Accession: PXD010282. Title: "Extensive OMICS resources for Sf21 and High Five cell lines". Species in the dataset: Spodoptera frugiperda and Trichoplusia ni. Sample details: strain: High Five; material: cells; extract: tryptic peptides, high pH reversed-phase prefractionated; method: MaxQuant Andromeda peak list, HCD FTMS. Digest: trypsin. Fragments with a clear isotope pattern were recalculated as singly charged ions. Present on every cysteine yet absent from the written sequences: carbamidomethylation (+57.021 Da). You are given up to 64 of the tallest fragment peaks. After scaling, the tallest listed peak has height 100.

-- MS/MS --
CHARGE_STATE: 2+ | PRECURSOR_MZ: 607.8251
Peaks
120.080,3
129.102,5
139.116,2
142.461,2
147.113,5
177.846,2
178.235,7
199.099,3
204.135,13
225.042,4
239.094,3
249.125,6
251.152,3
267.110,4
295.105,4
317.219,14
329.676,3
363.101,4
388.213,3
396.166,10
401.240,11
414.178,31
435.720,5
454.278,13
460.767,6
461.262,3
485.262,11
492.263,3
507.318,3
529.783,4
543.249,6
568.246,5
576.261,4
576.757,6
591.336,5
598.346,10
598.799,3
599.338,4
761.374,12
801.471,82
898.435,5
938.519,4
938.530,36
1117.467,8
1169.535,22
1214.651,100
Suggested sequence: FEHPLHHLGK
Conf.: secure
Chemical formula: C57H83N17O13
Precursor mass error: +0.0 ppm
Bonds covered: 7 of 9
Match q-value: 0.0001
Observed mass: 1213.636 Da
Stretches of unproven order: F1-E2, P4-L5
Fragment annotation: precursor 1214.651 | y7 801.471 | y8 938.530 | b3 414.178 | y3 317.219 | y4 454.278 | y2 204.135 | b6 761.374 | y7^2+ 401.240 | HPLH internal 485.262 | PLHHL internal 598.346 | b3-H2O 396.166 | a2 249.125 | y1-H2O 129.102 | y5 591.336 | b7 898.435 | y1 147.113 | EH internal 267.110 | y8-NH3^2+ 461.262 | LH internal 251.152 | Imm-F 120.080